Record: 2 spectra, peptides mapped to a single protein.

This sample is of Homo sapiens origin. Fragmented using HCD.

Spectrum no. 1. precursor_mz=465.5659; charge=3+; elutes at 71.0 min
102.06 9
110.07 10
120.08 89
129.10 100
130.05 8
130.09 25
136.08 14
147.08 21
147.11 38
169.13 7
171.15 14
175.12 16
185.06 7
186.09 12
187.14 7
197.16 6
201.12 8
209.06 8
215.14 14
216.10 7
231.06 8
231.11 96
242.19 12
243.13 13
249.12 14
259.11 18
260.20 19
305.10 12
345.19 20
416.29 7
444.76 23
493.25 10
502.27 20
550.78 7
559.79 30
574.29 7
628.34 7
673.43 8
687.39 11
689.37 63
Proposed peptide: EFDDSQDKAVLK, high, 99%
Peak identities:
147.11	y1
260.20	y2
673.43	y6
444.76	y8++
502.27	y9++
559.79	y10++
129.10	y1-H2O
130.09	y1-NH3
242.19	y2-H2O
550.78	y10-H2O++
259.11	b2-H2O
102.06	a1
249.12	a2
120.08	immonium F

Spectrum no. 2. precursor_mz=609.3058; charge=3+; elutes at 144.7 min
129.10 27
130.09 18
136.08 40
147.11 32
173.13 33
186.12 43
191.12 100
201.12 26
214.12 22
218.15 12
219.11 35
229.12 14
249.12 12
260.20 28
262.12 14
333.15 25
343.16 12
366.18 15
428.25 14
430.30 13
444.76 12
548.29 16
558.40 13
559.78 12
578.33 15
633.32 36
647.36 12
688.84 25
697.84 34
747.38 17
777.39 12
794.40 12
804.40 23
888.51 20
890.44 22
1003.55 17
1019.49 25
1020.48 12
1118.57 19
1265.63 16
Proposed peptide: AFNVEFDDSQDKAVLK, high, 99%
Peak identities:
147.11	y1
260.20	y2
430.30	y4
558.40	y5
888.51	y8
444.76	y8++
1003.55	y9
1118.57	y10
559.78	y10++
1265.63	y11
633.32	y11++
697.84	y12++
747.38	y13++
804.40	y14++
219.11	b2
333.15	b3
129.10	y1-H2O
130.09	y1-NH3
688.84	y12-H2O++
191.12	a2
186.12	internal-NV-CO
201.12	internal-VE-CO
214.12	internal-NV
229.12	internal-VE
262.12	internal-FN
343.16	internal-NVE

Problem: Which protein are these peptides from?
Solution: Carbonic anhydrase 2 (CA2, P00918).

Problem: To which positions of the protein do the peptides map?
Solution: AFNVEFDDSQDKAVLK (65-80), EFDDSQDKAVLK (69-80).

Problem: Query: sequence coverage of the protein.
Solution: A total of 16 of 260 residues (6%).